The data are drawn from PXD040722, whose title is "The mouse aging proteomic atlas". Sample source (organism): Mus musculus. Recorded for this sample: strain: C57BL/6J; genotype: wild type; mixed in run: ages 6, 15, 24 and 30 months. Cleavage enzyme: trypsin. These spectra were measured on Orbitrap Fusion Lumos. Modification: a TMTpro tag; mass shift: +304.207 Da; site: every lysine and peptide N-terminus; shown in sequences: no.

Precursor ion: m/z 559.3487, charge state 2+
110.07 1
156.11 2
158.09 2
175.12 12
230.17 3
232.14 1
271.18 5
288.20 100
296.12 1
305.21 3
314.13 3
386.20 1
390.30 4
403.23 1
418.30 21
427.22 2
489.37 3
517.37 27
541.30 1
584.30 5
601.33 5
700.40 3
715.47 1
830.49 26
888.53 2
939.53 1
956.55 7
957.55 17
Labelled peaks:
mz,ion
175.12,y1
288.20,y2
403.23,y3
601.33,y5
700.40,y6
418.30,b1
517.37,b2
715.47,b4
830.49,b5
158.09,y1-NH3
271.18,y2-NH3
386.20,y3-NH3
584.30,y5-NH3
390.30,a1
489.37,a2
296.12,PTD-H2O internal
314.13,PTD internal
427.22,PTDL internal
305.21,intact tag
Plausible peptides:
* LVPTDLR | secure, 98%
Mods: only the fixed ones
Intensity explained: 86%
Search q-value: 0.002
Species: Mus musculus
Precursor neutral mass: 1116.683 Da